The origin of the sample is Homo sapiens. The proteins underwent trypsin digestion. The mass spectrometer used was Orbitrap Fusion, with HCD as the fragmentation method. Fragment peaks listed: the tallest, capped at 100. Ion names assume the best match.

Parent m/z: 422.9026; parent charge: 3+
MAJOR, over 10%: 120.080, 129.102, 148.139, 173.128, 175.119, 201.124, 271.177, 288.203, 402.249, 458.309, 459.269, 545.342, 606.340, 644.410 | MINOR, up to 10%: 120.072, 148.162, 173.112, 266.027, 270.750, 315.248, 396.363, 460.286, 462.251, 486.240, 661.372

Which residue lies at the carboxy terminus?
Arginine, written R.

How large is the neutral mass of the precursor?
1265.686 Da, where the mass equals 3 times (m/z − 1.00728).

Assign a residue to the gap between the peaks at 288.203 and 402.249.
The residue matching the gap of 114.046 is asparagine (N), residue mass 114.043.

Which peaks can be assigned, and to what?
175.119: y1 +R
288.203: y2 +L
402.249: y3 +N
459.269: y4 +G
606.340: y5 +F
460.286: b4
661.372: b6 +SN
271.177: y2-NH3
120.080: Imm-F

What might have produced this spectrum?
KLAFSNFGNLR, 0.99